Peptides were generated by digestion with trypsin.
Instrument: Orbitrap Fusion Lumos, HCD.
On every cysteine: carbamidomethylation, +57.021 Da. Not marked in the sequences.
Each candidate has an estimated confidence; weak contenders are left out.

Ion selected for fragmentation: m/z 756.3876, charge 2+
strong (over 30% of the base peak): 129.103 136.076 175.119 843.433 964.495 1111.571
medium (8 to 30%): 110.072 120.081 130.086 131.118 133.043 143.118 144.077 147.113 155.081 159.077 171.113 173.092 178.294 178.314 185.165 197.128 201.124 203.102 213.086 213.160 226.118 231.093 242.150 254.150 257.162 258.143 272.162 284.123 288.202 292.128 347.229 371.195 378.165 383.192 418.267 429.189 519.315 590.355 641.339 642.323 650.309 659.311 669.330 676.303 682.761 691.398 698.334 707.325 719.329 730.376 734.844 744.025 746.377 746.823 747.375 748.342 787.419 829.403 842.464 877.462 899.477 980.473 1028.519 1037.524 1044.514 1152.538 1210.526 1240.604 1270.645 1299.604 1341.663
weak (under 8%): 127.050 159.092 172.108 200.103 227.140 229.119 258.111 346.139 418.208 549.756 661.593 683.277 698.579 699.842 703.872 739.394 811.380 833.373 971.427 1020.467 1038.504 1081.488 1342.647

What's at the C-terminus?
It is arginine (R).

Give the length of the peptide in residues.
13 amino acid residues.

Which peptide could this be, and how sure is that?
1) IVFDGHPSQLNER | 99%

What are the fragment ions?
110.072 immonium H, 120.081 immonium F, 175.119 y1, 185.165 a2, 213.160 b2, 418.208 y3, 641.339 y5-18, 642.323 y5-17, 650.309 y11^2, 669.330 b6, 699.842 y12^2, 746.377 y6, 747.375 prec-18^2, 843.433 y7, 1037.524 y9, 1152.538 y10, 1299.604 y11